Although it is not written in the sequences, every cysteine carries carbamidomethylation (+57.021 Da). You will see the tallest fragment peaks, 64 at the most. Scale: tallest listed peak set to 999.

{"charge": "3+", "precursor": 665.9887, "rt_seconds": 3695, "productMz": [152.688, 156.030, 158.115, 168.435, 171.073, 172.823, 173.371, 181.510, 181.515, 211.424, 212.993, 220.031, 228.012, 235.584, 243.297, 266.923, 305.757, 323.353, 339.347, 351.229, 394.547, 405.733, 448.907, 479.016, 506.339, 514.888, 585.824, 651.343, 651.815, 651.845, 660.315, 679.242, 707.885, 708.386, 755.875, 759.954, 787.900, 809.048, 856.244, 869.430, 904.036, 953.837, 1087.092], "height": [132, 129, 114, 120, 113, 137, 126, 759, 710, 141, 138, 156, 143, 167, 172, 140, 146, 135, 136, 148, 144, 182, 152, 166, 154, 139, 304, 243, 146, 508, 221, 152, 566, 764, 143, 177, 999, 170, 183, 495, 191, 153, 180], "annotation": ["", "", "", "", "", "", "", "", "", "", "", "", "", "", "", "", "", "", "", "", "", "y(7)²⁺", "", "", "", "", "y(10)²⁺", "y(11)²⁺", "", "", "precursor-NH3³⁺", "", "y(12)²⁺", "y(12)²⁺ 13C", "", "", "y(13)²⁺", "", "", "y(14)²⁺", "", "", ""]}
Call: GSNYCLMNVFPDRIPGR, probability 0.90
Formula: C86H134N26O25S2; Cleavages seen: 6 of 16; From protein: Probable N-acetyl-gamma-glutamyl-phosphate reductase, chloroplastic (CHLRE_03g146187v5, A8J2X6); Location: 326-342; Neutral mass: 1994.944 Da; Order taken from the database: G1-N3, N8-F10, P11-R17

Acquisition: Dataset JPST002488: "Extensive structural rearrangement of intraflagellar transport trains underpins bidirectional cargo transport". Species: Chlamydomonas reinhardtii. The sample: strain: CC-4422 (dhc1b-3, mt+); genotype: dhc1b-3 temperature-sensitive dynein-2 heavy chain mutant; material: cilia; treatment: 34 °C for 10 hours, in situ DSSO cross-linking; medium: Tris-acetate-phosphate (TAP); extract: DSSO cross-linked peptides, size exclusion chromatography fraction; fraction: SEC B12. Enzyme: trypsin. MS/MS acquired on Orbitrap Eclipse.